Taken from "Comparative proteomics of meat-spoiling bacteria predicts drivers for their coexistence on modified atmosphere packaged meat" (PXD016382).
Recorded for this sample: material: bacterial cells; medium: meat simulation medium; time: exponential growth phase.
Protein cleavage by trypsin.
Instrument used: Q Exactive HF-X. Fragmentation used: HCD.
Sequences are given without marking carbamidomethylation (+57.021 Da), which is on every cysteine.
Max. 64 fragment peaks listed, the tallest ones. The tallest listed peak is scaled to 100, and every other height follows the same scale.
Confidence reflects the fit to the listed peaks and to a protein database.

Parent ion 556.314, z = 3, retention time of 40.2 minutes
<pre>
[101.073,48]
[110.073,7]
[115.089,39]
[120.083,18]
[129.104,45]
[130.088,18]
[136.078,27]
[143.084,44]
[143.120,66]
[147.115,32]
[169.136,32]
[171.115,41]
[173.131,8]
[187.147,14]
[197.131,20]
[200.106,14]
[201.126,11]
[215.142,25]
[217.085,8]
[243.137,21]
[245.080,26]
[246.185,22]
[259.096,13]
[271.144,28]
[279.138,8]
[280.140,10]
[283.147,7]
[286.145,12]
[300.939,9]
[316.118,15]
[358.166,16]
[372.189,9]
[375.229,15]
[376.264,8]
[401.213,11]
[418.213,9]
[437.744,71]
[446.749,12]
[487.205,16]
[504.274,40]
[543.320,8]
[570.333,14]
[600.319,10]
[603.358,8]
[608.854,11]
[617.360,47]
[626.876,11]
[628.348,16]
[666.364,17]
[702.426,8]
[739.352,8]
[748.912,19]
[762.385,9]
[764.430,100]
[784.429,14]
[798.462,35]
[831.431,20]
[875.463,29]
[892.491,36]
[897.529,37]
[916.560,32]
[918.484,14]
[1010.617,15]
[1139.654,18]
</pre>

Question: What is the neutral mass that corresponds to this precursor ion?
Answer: 1665.920 Da, i.e. (m/z − 1.00728) × 3.

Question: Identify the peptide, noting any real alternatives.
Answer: VADEIEIVGIHDTKK
ID confidence: 0.99

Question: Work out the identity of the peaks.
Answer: 143.120 -> a2; 129.104 -> y1-H2O; 171.115 -> b2; 897.529 -> y8; 798.462 -> y7; 147.115 -> y1; 748.912 -> y13²⁺; 130.088 -> y1-NH3; 1139.654 -> y10; 358.166 -> DEI internal; 628.348 -> y5; 1010.617 -> y9; 316.118 -> ADE internal; 570.333 -> y10²⁺; 784.429 -> y14²⁺; 286.145 -> b3; 626.876 -> y11²⁺; 376.264 -> y3; 110.073 -> immonium H

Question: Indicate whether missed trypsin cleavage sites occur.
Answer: 1 (after K14).